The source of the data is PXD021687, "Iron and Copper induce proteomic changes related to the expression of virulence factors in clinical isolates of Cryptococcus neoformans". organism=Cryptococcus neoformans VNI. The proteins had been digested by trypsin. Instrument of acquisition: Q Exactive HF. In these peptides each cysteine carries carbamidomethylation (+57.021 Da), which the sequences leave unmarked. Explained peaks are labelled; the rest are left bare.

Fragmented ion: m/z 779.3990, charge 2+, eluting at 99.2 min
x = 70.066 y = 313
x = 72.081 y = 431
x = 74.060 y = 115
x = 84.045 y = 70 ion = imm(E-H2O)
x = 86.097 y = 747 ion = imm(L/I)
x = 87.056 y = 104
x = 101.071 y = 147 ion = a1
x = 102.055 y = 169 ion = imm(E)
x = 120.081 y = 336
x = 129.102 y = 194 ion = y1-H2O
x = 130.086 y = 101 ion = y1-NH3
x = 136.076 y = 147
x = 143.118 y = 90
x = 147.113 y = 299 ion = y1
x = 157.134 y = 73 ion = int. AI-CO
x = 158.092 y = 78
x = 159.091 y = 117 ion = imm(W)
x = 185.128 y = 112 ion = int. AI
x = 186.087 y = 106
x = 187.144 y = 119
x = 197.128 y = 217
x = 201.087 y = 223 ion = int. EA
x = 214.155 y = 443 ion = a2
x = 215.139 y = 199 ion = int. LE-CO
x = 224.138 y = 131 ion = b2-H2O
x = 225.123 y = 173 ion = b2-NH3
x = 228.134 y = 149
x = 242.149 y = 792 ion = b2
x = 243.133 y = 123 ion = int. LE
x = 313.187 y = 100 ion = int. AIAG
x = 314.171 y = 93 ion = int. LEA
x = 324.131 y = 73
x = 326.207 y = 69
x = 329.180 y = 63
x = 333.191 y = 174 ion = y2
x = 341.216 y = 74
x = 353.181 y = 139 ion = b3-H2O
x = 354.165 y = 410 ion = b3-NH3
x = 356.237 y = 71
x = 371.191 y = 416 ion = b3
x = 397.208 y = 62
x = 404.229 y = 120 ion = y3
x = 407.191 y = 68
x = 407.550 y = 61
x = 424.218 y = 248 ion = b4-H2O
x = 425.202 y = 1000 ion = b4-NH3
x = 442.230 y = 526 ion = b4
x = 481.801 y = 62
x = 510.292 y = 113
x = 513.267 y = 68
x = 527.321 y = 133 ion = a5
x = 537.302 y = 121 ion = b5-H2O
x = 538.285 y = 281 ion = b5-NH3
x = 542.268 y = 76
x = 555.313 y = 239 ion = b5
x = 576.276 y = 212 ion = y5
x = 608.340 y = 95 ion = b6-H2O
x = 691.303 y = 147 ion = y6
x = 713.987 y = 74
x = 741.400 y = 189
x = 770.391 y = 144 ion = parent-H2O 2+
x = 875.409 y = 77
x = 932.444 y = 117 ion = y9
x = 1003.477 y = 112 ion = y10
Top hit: QLEAIAGAIDGDAWK, 0.99
Mods: none
Cleavages seen: 10 of 14
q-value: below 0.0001
From protein: Triosephosphate isomerase (CNAG_02035, J9VT31)
Protein's organism: Cryptococcus neoformans
Observed mass: 1556.783 Da
Order not fixed by the main ion series: Q1-L2, G7-I9, G11-D12